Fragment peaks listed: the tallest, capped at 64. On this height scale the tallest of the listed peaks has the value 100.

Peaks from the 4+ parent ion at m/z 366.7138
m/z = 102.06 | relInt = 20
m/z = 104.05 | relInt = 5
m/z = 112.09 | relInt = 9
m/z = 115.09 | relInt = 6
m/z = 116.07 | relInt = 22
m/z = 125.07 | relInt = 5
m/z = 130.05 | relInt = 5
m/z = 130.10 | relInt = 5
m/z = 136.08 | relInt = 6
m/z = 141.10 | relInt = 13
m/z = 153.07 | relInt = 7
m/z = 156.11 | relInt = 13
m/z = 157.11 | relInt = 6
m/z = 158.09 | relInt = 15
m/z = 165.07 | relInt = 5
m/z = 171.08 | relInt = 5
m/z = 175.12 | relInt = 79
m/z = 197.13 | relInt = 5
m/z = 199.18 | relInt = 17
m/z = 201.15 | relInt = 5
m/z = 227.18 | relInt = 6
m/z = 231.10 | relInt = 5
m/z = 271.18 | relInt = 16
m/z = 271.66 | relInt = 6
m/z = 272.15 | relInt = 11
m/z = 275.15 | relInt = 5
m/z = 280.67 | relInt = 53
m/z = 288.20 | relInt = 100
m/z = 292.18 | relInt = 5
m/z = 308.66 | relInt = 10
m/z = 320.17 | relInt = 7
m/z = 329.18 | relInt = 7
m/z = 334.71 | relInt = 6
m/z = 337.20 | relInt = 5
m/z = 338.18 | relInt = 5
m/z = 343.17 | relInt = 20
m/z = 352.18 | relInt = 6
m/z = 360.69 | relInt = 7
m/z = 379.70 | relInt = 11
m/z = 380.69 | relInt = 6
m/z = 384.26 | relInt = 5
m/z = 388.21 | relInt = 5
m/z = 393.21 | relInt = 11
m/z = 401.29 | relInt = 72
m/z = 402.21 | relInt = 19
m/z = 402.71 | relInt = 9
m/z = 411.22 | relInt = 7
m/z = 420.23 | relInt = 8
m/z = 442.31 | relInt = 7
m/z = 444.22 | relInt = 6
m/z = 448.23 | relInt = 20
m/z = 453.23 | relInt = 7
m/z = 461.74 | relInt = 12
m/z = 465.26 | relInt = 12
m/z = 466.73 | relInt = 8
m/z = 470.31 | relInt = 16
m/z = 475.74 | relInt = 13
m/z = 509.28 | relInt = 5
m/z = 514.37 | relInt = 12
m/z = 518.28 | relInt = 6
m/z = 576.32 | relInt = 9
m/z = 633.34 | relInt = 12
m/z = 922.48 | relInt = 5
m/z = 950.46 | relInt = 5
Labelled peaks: 288.20: y_2, 175.12: y_1, 401.29: y_3, 448.23: b_3, 102.06: imm E, 402.21: b_6-18(2+), 199.18: internal LL-28, 271.18: y_2-17, 158.09: y_1-17, 475.74: b_7(2+), 514.37: y_4, 633.34: b_4, 308.66: b_4-17(2+), 112.09: imm R-17, 402.71: b_6-17(2+), 466.73: b_7-18(2+), 420.23: a_3, 320.17: b_2, 411.22: b_6(2+), 360.69: b_5(2+), 352.18: b_5-17(2+), 136.08: imm Y, 157.11: y_1-18, 227.18: internal LL, 950.46: b_7, 922.48: a_7, 231.10: internal TE, 201.15: y_3(2+), 384.26: y_3-17, 292.18: a_2
Likeliest peptide: RYQK[+57.0215]STELLIR [likely, 70%]
Precursor neutral mass: 1462.826 Da

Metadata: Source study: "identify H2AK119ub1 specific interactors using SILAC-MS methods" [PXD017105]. The sample derives from Homo sapiens. SILAC-labelled 293T nuclear extract; pull-down with biotinylated H2A or H2AK119ub1 mononucleosomes on streptavidin beads; light and heavy eluates combined, in-gel digested; nano-LC-MS/MS on Easy nLC 1000 with Q Exactive. Recorded for this sample: strain: HEK293T; material: nuclear extract pull-down; extract: mononucleosome pull-down, in-gel digest; bait: H2AK119ub1 mononucleosome and unmodified H2A mononucleosome mixed. The digest was prepared with trypsin. Mass spectrometer: Q Exactive. Fragmentation method: HCD.